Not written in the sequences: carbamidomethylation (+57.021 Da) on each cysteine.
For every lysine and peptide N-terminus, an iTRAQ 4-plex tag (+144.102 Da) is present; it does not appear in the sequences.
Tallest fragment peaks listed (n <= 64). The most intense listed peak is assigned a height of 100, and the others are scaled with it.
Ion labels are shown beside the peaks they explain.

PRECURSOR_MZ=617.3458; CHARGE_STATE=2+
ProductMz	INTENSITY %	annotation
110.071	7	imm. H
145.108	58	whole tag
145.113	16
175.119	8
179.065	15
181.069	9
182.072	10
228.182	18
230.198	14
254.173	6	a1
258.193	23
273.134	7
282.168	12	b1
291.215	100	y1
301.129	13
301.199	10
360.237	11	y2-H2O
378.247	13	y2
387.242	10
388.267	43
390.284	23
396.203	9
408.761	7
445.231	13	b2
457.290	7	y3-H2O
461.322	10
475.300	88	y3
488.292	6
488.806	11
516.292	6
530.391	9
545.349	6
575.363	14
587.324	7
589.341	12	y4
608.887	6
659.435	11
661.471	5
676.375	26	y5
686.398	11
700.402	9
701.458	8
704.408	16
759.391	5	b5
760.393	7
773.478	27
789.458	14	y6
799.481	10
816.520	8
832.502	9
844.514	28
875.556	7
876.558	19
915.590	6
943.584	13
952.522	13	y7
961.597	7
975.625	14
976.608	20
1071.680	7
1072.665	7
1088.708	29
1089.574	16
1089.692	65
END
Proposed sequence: HYISNPSK
Posterior probability: 99%
Lower-ranked matches: none close
PTMs: only the fixed ones
Elemental formula: C50[13C]6H88N14[15N]2O15
Calculated mass: 1232.6757 Da
Mass error: +1.1 ppm
Intensity explained: 37%
Protein's organism: Mus musculus
Measured neutral mass: 1232.677 Da
Residues whose order the peaks leave open: none

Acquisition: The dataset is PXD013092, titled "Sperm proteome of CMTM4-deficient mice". The specimen is from Mus musculus. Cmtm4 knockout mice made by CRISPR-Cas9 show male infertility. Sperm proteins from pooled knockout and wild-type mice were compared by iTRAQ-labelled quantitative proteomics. The sample: material: sperm; itraq mix: Cmtm4 knockout and wild type. Protease: trypsin. Spectrometer: Q Exactive.